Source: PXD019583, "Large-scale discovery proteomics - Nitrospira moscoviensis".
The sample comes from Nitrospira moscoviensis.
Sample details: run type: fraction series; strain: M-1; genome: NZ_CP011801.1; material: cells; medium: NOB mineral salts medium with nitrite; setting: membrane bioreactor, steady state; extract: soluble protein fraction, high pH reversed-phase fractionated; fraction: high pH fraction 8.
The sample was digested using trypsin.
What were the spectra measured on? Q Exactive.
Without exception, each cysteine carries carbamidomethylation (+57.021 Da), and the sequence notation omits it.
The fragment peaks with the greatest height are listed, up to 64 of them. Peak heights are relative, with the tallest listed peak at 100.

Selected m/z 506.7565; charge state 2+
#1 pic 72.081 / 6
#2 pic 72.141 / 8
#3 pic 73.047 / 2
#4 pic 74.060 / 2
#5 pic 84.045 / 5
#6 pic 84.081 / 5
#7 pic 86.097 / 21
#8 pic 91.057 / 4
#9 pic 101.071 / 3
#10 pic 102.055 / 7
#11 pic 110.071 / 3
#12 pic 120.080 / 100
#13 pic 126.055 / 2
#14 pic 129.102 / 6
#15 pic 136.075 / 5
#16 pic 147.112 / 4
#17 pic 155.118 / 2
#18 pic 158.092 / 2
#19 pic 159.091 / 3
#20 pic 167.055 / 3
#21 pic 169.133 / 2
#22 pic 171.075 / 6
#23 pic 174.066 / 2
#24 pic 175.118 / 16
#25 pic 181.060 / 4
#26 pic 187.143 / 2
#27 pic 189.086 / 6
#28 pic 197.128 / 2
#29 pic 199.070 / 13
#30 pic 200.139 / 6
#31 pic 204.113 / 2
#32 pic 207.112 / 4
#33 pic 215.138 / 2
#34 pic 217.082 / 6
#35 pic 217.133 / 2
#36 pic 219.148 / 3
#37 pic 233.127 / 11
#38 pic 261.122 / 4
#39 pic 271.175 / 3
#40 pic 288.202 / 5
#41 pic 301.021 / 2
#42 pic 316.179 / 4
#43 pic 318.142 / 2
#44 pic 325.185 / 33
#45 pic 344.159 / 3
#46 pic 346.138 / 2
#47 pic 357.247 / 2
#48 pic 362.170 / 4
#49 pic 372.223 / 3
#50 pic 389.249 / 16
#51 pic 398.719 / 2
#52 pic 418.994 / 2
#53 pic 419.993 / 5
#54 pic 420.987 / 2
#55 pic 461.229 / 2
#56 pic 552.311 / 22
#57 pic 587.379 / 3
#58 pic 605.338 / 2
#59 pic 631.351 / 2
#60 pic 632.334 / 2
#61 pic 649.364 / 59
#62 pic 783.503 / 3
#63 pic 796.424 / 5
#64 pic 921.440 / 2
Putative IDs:
- ESFPYTLR - 0.99
Formula: C47H69N11O14
Precursor mass error: -4.0 ppm
Bonds covered: 6 of 7
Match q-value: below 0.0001
From protein: Polyribonucleotide nucleotidyltransferase (pnp, A0A0K2GJQ2)
Observed mass: 1011.498 Da
Ion assignments: 175.12: y1 +R, 288.20: y2 +L, 389.25: y3 +T, 552.31: y4 +Y, 649.36: y5 +P, 325.19: y5++, 796.42: y6 +F, 398.72: y6++, 217.08: b2 +ES, 158.09: y1-NH3, 271.18: y2-NH3, 372.22: y3-NH3, 631.35: y5-H2O, 632.33: y5-NH3, 316.18: y5-H2O++, 199.07: b2-H2O, 346.14: b3-H2O, 102.06: a1, 189.09: a2, 187.14: internal-TL-CO, 197.13: internal-TL-H2O, 215.14: internal-TL, 233.13: internal-PY-CO, 261.12: internal-PY, 344.16: internal-PYT-H2O, 362.17: internal-PYT, 74.06: T immonium, 84.05: E-H2O immonium, 86.10: L/I immonium, 120.08: F immonium, 136.08: Y immonium